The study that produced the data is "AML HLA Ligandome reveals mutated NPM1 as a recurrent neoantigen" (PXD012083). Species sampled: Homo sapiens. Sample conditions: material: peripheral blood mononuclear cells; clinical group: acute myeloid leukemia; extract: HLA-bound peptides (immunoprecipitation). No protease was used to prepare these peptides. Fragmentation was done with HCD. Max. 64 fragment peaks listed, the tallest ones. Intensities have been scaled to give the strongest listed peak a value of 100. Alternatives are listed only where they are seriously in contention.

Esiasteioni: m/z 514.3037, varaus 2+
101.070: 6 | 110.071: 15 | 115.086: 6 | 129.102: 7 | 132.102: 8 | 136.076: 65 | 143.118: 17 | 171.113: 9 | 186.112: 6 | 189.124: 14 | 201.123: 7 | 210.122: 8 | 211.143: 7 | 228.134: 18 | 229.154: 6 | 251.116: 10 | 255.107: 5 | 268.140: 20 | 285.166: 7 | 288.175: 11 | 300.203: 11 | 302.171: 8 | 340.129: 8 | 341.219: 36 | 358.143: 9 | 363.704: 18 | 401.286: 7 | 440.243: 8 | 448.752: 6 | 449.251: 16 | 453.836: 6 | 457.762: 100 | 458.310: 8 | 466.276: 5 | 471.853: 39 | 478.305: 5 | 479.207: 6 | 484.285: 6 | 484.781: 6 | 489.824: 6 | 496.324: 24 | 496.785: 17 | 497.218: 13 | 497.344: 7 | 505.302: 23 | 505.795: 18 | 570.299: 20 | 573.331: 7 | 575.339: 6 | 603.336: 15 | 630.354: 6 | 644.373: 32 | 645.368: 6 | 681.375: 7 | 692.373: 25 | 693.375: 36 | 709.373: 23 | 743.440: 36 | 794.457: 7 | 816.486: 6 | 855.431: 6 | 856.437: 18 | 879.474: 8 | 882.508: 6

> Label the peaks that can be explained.
132.102 y1 +L | 189.124 y2 +G | 458.310 y4 +RL | 573.331 y5 +D | 644.373 y6 +A | 743.440 y7 +V | 285.166 b2 +QR | 570.299 b5 +VAD | 363.704 b6++ +R | 448.752 b8++ +LG | 171.113 y2-H2O | 882.508 y8-NH3 | 268.140 b2-NH3 | 709.373 b6-NH3 | 879.474 b8-NH3 | 440.243 b8-NH3++ | 101.070 a1 | 505.302 prec-H2O++ | 505.795 prec-NH3++

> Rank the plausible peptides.
QRVADRLGL
Confidence: 0.99